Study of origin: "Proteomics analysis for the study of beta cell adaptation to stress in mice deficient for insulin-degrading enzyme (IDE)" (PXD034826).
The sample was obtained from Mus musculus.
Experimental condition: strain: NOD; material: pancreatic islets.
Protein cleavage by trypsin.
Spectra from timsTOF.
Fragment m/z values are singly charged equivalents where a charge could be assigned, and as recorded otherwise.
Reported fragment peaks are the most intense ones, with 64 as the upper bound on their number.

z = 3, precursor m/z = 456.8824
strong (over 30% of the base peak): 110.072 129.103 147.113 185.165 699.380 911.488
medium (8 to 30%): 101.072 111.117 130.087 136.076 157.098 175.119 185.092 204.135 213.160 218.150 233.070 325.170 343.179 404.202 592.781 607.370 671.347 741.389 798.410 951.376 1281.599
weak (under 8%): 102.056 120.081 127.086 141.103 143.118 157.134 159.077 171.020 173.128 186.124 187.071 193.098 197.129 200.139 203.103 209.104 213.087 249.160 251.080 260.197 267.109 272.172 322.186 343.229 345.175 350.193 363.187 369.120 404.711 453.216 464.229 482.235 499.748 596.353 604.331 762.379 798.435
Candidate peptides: {"SPGENC(+57.02)QHQLAK": "99%"}
Mods: carbamidomethylation on C6
Molecular formula: C55H89N19O20S
Theoretical neutral mass: 1367.6252 Da
Precursor mass error: +0.1 ppm
Intensity explained: 39%
Bonds covered: 6 of 11
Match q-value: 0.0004
Organism: Mus musculus
Residues the ladder does not order: G3-E4, N5-Q7, H8-L10
Fragment annotation:
147.11 y1
218.15 y2
596.35 y5
499.75 y8^2
592.78 y10^2
1281.60 y11
185.09 b2
129.10 y1-H2O
130.09 y1-NH3
200.14 y2-H2O
157.10 a2
101.07 imm(Q)
102.06 imm(E)
110.07 imm(H)